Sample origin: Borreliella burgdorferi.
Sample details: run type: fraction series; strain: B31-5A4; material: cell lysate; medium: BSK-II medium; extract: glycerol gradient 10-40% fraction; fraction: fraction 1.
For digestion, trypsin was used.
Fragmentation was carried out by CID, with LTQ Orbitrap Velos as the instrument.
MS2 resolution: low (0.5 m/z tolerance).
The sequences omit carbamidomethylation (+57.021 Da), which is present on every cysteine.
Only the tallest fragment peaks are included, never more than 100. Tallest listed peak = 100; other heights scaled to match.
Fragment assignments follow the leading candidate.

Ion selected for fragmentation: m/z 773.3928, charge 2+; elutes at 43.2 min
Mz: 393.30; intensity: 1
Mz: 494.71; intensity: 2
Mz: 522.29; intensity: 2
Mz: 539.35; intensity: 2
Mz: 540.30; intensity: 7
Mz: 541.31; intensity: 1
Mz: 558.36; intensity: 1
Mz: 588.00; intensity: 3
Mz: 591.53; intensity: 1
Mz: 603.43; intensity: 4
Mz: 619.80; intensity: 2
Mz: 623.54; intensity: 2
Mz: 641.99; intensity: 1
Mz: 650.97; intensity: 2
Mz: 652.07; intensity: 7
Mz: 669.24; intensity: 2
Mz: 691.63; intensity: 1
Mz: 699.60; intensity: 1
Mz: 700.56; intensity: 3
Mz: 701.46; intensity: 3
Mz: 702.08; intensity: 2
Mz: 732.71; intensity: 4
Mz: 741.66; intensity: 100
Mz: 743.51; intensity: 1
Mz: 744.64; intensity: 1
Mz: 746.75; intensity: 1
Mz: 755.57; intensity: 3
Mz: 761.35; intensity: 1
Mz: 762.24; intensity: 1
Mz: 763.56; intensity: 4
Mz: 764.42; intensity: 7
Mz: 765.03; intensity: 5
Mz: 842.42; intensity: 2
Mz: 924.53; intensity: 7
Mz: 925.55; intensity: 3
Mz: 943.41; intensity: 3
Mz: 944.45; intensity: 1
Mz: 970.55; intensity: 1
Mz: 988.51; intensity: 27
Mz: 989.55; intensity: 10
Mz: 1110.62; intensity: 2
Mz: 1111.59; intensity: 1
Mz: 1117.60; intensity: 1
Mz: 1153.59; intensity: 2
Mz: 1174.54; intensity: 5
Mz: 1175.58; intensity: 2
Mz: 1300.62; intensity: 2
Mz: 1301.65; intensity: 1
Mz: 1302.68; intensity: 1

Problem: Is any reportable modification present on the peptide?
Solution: Yes. To report: oxidation on M13.

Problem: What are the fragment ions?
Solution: 603.43 -> y5; 763.56 -> y6; 988.51 -> y8; 1174.54 -> y10; 588.00 -> y10^2; 652.07 -> y12^2; 701.46 -> y13^2; 943.41 -> b10; 1153.59 -> b12; 1300.62 -> b13; 650.97 -> b13^2; 540.30 -> b7-H2O; 764.42 -> parent-H2O^2; 541.31 -> b7-H2O 13C; 944.45 -> b10 13C; 989.55 -> y8 13C; 1175.58 -> y10 13C; 1301.65 -> b13 13C

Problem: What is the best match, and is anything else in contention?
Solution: GSVGAGEPKCPLM[Oxidation]VK
Match confidence: 0.99
Other possibilities: n/a

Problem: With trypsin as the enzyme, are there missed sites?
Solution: Yes: after K9 (1 in all).

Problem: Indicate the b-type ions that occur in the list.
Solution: b10, b12 and b13.

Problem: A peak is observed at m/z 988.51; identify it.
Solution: m/z 988.51 is labelled y8, which refers to the last 8 residues (PKCPLMVK), charge 1+.